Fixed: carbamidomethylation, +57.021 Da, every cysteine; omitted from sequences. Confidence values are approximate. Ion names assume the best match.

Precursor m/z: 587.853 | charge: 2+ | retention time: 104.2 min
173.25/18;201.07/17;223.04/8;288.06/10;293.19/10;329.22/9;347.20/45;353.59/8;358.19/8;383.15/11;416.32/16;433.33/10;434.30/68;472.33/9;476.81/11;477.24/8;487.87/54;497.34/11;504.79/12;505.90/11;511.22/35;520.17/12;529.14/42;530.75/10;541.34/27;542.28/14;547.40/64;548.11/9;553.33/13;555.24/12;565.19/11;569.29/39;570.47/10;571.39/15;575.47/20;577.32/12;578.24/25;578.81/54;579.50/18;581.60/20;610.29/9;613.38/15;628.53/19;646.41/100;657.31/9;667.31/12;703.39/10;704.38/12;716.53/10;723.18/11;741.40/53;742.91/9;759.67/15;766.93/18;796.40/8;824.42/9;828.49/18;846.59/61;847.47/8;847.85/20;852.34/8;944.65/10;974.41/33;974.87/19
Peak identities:
- y3 +SLK, 347.20
- y4 +S, 434.30
- y5 +L, 547.40
- y6 +V, 646.41
- y7 +L, 759.67
- y8 +S, 846.59
- y9 +Q, 974.41
- y9++, 487.87
- b2 +SL, 201.07
- b3 +Q, 329.22
- b4 +S, 416.32
- b5 +L, 529.14
- b7 +VL, 741.40
- b8 +S, 828.49
- b5-H2O, 511.22
- b6-H2O, 610.29
- a2, 173.25
- b6 or y6-H2O, 628.53
- precursor-H2O++, 578.81
- y8 isotope, 847.47
Best hit: SLQSLVLSSLK - 99%
Mods: none
Theoretical neutral mass: 1173.6969 Da
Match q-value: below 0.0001
Protein match: Actin-related protein 8 (AB1Y20_009214, A0AB34JZQ5)
Protein positions: 290-300
Organism: Prymnesium parvum
Measured neutral mass: 1173.691 Da

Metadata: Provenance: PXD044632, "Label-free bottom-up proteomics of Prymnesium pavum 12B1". Species of origin: Prymnesium parvum. The sample: strain: 12B1; material: lyophilized cell pellet; extract: tryptic peptides (urea/SDS lysate). Proteolysis: trypsin. Spectra from Orbitrap Fusion, fragmentation method CID. Fragment m/z values are accurate only to about 0.5.